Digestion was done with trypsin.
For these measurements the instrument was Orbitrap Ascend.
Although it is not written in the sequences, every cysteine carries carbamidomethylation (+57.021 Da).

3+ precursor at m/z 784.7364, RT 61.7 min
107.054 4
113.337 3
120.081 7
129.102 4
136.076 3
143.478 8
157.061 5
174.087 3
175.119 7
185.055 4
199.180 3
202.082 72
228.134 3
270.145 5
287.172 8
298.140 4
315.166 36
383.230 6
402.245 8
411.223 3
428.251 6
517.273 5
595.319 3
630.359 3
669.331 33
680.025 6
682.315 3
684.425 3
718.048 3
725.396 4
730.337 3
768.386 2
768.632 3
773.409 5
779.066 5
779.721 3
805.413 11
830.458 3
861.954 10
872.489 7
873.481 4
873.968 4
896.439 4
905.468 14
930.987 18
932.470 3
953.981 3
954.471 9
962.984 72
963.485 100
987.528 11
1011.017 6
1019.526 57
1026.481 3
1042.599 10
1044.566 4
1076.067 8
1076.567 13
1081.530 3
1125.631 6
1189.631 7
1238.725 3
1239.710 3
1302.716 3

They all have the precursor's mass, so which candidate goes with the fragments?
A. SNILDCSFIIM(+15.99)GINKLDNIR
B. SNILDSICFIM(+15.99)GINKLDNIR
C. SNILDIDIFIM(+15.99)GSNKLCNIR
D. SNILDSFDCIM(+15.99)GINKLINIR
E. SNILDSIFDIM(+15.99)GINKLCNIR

B. b and y ions matched: 16 for A, 19 for B, 9 for C, 10 for D and 11 for E.

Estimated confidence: confident, 99%
Annotation:
  963.485 y(16)++ M+1
  202.082 b(2)
  962.984 y(16)++
  1019.526 y(17)++
  315.166 b(3)
  930.987 y(16)-CH4SO++
  905.468 y(15)++
  1076.567 y(18)++ M+1
  805.413 y(13)++
  987.528 y(17)-CH4SO++
  1042.599 y(9)
  861.954 y(14)++
  954.471 y(16)-NH3++
  402.245 y(3)
  1076.067 y(18)++
  287.172 a(3)
  1189.631 y(10)
  175.119 y(1)
  120.081 imm F
  872.489 y(7)
  428.251 b(4)
  1125.631 y(10)-CH4SO
  1011.017 y(17)-NH3++
  779.066 parent-NH3+++
  517.273 y(4)
  773.409 y(13)-CH4SO++
  725.396 y(12)++
  185.055 b(2)-NH3
  298.140 b(3)-NH3
  228.134 internal NI
  1238.725 y(11)-CH4SO
  174.087 a(2)
  1302.716 y(11)
  953.981 y(16)-H2O++
  630.359 y(5)
  411.223 b(4)-NH3
  595.319 y(10)++